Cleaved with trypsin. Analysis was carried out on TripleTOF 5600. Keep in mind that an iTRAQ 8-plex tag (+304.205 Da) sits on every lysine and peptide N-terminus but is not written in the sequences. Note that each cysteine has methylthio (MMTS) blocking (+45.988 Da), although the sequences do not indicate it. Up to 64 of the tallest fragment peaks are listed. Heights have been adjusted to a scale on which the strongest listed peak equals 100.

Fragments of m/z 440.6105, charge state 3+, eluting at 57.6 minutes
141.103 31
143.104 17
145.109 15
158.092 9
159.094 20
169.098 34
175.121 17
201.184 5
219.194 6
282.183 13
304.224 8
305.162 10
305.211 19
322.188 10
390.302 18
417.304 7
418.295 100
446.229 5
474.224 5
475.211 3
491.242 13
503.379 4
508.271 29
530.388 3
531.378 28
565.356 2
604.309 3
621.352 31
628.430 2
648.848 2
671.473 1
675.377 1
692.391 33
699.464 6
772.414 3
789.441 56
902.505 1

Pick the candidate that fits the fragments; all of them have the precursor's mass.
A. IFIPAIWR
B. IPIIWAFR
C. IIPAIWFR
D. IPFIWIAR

Choice C (IIPAIWFR). Series b and y, matched ions: 3 for A, 5 for B, 10 for C and 2 for D.

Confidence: secure
Explained peaks:
- PA-CO internal, 141.103
- y1-NH3+, 158.092
- immonium W, 159.094
- PA internal, 169.098
- y1+, 175.121
- IPA internal, 282.183
- y2-NH3+, 305.162
- tag ion, 305.211
- y2+, 322.188
- a1+, 390.302
- b1+, 418.295
- y3-NH3+, 491.242
- a2+, 503.379
- y3+, 508.271
- b2+, 531.378
- y4+, 621.352
- b3+, 628.430
- a4+, 671.473
- y5+, 692.391
- b4+, 699.464
- y6-NH3+, 772.414
- y6+, 789.441